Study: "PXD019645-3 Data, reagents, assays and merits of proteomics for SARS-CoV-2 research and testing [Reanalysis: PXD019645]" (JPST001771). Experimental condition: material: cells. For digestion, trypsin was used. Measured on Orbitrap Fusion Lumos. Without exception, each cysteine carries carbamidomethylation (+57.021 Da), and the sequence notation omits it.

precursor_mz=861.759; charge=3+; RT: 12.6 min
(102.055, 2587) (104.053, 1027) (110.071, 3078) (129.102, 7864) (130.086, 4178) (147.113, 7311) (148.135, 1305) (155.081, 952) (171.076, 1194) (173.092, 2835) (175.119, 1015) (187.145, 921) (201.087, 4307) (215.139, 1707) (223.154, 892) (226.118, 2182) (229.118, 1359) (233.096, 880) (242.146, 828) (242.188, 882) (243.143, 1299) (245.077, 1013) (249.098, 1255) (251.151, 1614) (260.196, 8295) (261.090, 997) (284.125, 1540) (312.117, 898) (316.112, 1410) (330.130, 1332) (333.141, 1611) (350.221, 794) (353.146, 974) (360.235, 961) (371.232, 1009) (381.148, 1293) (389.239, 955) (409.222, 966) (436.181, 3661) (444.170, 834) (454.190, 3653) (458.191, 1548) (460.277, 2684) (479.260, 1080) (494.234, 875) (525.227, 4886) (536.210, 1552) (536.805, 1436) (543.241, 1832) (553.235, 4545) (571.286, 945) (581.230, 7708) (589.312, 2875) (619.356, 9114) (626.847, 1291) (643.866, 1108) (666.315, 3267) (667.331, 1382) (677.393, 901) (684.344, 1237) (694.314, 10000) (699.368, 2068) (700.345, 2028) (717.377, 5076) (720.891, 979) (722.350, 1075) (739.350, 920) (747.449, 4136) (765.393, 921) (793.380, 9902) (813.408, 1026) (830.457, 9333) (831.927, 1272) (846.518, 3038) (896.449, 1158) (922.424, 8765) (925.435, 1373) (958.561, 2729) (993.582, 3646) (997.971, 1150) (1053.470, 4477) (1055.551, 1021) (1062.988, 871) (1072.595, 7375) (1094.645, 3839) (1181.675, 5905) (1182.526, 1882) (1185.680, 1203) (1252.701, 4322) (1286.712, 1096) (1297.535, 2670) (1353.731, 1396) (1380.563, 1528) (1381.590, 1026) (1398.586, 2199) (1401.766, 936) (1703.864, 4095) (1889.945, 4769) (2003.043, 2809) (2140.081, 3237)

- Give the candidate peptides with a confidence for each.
  AEDQHLVEMEDTLNKLQEAEIK (firm, 99%)

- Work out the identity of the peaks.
  imm. E 102.055 | imm. M 104.053 | imm. H 110.071 | y(1)-H2O 129.102 | y(1)-NH3 130.086 | y(1) 147.113 | a(2) 173.092 | int. TL-CO 187.145 | b(2) 201.087 | int. TL 215.139 | int. HL-CO 223.154 | int. VE 229.118 | int. EM-CO 233.096 | y(2)-H2O 242.188 | int. NK 243.143 | int. ED 245.077 | int. HL 251.151 | y(2) 260.196 | int. EM 261.090 | int. EAE-H2O 312.117 | b(3) 316.112 | int. EAE 330.130 | y(3)-H2O 371.232 | int. DQH 381.148 | y(3) 389.239 | b(4) 444.170 | int. QEAE 458.191 | y(4) 460.277 | int. HLVE 479.260 | int. DQHL 494.234 | y(9)++ 536.805 | a(5) 553.235 | b(5) 581.230 | y(5) 589.312 | y(11)++ 643.866 | a(6) 666.315 | b(6) 694.314 | y(6)-H2O 699.368 | y(6)-NH3 700.345 | y(6) 717.377 | b(7) 793.380 | y(7) 830.457 | b(8) 922.424 | b(16)-NH3++ 925.435 | y(8) 958.561 | b(17)++ 997.971 | b(9) 1053.470 | y(9) 1072.595 | b(10) 1182.526 | y(10) 1185.680 | y(11) 1286.712 | b(11) 1297.535 | b(12)-H2O 1380.563 | b(12) 1398.586 | y(12) 1401.766 | y(16) 1889.945 | y(17) 2003.043 | y(18) 2140.081